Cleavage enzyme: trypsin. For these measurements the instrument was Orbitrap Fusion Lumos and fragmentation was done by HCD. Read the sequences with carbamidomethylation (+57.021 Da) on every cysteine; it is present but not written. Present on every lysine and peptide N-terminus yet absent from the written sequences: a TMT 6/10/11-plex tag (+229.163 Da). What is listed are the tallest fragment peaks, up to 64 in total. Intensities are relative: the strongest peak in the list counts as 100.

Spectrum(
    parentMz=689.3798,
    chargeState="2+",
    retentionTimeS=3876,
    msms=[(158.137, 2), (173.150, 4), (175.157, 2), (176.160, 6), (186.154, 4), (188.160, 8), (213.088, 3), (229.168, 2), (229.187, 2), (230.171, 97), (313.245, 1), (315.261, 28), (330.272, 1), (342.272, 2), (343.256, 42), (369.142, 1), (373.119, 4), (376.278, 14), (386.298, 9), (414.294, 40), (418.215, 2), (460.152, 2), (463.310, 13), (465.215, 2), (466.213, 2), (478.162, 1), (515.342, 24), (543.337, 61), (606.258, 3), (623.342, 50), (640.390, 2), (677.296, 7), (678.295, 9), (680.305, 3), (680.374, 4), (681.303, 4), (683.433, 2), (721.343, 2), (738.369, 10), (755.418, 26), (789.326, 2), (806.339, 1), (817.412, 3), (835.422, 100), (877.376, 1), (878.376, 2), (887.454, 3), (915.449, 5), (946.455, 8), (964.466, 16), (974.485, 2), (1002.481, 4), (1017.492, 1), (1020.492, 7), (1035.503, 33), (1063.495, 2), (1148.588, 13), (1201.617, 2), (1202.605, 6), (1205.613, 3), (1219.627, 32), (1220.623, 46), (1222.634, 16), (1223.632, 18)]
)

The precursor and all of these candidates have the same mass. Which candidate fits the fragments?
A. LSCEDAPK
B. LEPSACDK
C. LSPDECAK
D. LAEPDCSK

D, namely LAEPDCSK.

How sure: 0.99
Peaks accounted for: [(213.088, "internal-PD"), (230.171, "tag ion"), (315.261, "a1"), (343.256, "b1"), (373.119, "internal-PDC"), (376.278, "y1"), (386.298, "a2"), (414.294, "b2"), (418.215, "y5++"), (460.152, "internal-PDCS"), (463.310, "y2"), (515.342, "a3"), (543.337, "b3"), (623.342, "y3"), (640.390, "b4"), (680.374, "parent-H2O++"), (721.343, "y4-NH3"), (738.369, "y4"), (755.418, "b5"), (817.412, "y5-H2O"), (835.422, "y5"), (887.454, "a6"), (915.449, "b6"), (946.455, "y6-H2O"), (964.466, "y6"), (974.485, "a7"), (1002.481, "b7"), (1017.492, "y7-H2O"), (1035.503, "y7")]